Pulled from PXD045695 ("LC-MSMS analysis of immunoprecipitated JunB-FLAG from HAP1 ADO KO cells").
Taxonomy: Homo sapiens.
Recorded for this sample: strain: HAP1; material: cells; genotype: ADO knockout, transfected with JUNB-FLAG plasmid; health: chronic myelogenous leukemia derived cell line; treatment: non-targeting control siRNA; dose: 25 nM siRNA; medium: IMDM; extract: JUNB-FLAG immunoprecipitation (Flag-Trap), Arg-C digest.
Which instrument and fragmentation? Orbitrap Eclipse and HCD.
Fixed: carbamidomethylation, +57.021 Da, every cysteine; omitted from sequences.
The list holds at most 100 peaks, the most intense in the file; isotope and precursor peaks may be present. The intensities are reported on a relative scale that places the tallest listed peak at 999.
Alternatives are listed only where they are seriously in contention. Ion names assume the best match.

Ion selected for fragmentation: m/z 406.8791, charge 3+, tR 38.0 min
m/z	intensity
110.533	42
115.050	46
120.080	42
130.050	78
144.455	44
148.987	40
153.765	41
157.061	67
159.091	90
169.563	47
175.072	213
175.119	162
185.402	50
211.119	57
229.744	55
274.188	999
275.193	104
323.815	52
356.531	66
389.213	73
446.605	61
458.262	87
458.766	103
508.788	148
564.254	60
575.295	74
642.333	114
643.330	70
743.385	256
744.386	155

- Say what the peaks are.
  175.119 y1 +R; 274.188 y2 +V; 389.213 y3 +D; 575.295 y4 +W; 458.262 y7 2+ +ARI; 508.788 y8 2+ +T; 175.072 a2; 159.091 immonium W; 275.193 y2 13C

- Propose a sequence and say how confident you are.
  DSTARIWDVR
How sure: confident

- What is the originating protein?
  Pleiotropic regulator 1 (PLRG1, O43660), residues 309 to 318.

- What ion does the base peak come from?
  The ion observed at m/z 274.188 is y2. It represents the last 2 residues (VR), charge 1+.

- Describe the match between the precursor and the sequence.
  That is an error of +0.2 ppm, since the calculated m/z is 406.8790.

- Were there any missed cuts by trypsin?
  1; cleavage was missed after R5.